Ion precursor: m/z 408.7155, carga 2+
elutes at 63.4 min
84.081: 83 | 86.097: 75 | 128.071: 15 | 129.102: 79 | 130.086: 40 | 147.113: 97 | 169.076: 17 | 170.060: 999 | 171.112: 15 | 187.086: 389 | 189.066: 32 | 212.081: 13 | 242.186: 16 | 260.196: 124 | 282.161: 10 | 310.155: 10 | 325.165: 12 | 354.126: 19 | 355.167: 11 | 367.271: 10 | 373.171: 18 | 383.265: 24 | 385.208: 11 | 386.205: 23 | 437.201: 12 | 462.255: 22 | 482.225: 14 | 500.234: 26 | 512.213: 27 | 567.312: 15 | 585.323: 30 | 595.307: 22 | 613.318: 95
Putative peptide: WSPLEGK, 0.60
Annotated peaks: 147.11: y1 | 129.10: y1-H2O | 130.09: y1-NH3 | 613.32: y6-NH3 | 84.08: immonium K-NH3 | 86.10: immonium L/I

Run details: Taxonomy: Segatella baroniae B14. Sample conditions: strain: B14; material: cells; medium: M2-B. Protease for the digest: trypsin. Run on Q Exactive HF, fragmented with HCD.